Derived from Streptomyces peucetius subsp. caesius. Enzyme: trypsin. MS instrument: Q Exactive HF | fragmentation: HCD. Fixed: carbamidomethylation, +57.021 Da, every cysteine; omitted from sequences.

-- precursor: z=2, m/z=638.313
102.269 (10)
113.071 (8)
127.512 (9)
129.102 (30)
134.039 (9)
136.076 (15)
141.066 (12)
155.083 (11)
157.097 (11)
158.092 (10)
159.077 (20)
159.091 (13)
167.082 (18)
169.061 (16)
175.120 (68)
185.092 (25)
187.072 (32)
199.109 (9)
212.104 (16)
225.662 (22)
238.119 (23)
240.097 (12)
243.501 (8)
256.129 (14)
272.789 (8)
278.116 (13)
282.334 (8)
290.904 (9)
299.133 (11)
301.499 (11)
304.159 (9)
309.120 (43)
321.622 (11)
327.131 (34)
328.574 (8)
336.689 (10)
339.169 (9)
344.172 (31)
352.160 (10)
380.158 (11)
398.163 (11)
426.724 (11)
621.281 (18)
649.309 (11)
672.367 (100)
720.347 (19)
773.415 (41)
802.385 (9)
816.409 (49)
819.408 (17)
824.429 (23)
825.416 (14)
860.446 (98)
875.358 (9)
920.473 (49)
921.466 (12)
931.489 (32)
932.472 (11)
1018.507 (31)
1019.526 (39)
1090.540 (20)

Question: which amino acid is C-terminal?
That is arginine (R).

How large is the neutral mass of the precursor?
From (m/z − 1.00728) × 2 we get 1274.611 Da.

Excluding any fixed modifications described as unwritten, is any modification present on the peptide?
No, there is none to report.

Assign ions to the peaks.
PS-CO internal 157.10 | y1-NH3 158.09 | a2 159.08 | PS-H2O internal 167.08 | b2-H2O 169.06 | y1 175.12 | PS internal 185.09 | b2 187.07 | TP internal 199.11 | b3-H2O 240.10 | y2 304.16 | b4-H2O 327.13 | y6^2 336.69 | b5-H2O 398.16 | y6 672.37 | y7 773.42 | y8 860.45 | y9 931.49 | y10 1018.51

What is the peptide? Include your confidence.
EGASASTPSLAER
Estimated probability: 99%

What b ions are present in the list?
b2.

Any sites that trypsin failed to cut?
Count: 0.

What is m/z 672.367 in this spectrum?
m/z 672.367 represents y6, namely the last 6 residues (PSLAER), charge 1+.